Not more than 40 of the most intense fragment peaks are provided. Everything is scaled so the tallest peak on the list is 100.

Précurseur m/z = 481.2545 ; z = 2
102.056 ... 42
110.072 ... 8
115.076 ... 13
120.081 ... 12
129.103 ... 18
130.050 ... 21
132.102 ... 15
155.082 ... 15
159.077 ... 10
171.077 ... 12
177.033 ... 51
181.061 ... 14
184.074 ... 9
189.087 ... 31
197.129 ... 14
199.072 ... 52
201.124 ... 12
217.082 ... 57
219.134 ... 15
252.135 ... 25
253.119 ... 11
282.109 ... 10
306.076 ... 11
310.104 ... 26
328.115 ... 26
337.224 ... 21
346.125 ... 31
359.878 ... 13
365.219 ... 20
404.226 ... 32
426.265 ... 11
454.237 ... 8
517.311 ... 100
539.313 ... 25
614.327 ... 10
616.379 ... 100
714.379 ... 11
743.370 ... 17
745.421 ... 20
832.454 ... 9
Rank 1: [+42.0106]-SSEVIRGTA
P(correct): 80%
Could also be: ESEVLRTQ 15%
Different peptides fit this precursor.
Neutral mass: 960.494 Da
Fragment matches for the leading candidate:
- y(6), 616.379
- y(5), 517.311
- b(2), 217.082
- b(2)-H2O, 199.072
- a(1), 102.056
- y(4), 404.226
- b(3), 346.125
- a(2), 189.087
- b(3)-H2O, 328.115
- b(1), 130.050
- y(7), 745.421
- b(6), 714.379
- GT internal, 159.077
- y(8), 832.454

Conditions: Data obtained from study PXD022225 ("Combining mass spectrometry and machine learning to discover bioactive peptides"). Sample organism: Mus musculus. Sample details: material: brain; strain: C57BL/KS; genotype: Lepr db/+; health: lean control; time: age 15 weeks. Sample preparation did not include digestion with a protease. Note that fragmentation was by HCD.